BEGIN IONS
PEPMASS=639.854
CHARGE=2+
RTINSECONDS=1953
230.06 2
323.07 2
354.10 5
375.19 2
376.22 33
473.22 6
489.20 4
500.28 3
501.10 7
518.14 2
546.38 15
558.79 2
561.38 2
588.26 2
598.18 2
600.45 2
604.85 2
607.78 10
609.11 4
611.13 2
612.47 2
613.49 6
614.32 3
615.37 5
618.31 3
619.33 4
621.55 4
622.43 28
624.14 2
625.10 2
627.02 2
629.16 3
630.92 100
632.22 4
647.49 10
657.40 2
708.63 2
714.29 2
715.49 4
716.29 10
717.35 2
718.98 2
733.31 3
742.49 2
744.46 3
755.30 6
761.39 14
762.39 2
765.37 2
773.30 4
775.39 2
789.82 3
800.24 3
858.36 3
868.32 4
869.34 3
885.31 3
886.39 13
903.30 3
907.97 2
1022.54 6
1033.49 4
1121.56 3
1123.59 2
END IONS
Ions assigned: 354.10 b_3-NH3 | 376.22 y_1 | 501.10 b_4-NH3 | 518.14 b_4 | 546.38 y_3 | 630.92 prec-H2O 2+ | 632.22 b_5 | 647.49 y_4 | 716.29 b_6-NH3 | 717.35 b_6-NH3 13C | 733.31 b_6 | 744.46 y_5-NH3 | 761.39 y_5 | 773.30 b_7-NH3 | 885.31 b_8-H2O | 886.39 b_8-NH3 | 903.30 b_8 | 1022.54 y_7
Peptide call: QQNFNTGIK(tmt), probability 99%
PTMs: a TMT 6/10/11-plex tag on K9 | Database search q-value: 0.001 | Protein match: Spectrin alpha chain, non-erythrocytic 1 (SPTAN1, Q13813) | Location: 1660-1668 | Taxon: Homo sapiens

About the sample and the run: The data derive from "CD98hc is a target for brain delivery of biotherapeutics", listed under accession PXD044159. The sample was obtained from Homo sapiens. The protease used was trypsin. MS/MS on Orbitrap Fusion, fragmentation by CID. Fragment tolerance: 0.5 m/z.